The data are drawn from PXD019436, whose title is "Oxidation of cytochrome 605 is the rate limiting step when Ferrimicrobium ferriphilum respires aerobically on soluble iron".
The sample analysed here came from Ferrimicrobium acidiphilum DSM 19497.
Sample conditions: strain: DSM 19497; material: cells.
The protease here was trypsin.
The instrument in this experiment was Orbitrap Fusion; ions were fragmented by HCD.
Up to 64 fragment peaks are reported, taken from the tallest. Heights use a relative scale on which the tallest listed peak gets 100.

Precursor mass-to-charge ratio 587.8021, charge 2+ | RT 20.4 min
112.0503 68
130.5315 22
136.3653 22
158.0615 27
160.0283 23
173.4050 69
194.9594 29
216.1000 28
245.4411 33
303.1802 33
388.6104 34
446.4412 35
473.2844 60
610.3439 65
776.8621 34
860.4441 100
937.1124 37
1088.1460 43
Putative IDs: {"TGGVSYHAVAGR": 0.90}
Precursor mass error: +0.5 ppm
Share of listed intensity explained: 38%
Backbone bonds with an ion: 5 of 11
Protein match: DUF1634 domain-containing protein (FEAC_19260, A0A0D8FT74)
Position in protein: 58-69
Measured neutral mass: 1173.590 Da
Order not fixed by the main ion series: T1-G3, S5-Y6, A8-V9, A10-R12
Assignments: 860.4441 = y8 | 610.3439 = y6 | 473.2844 = y5 | 303.1802 = y3 | 216.1000 = b3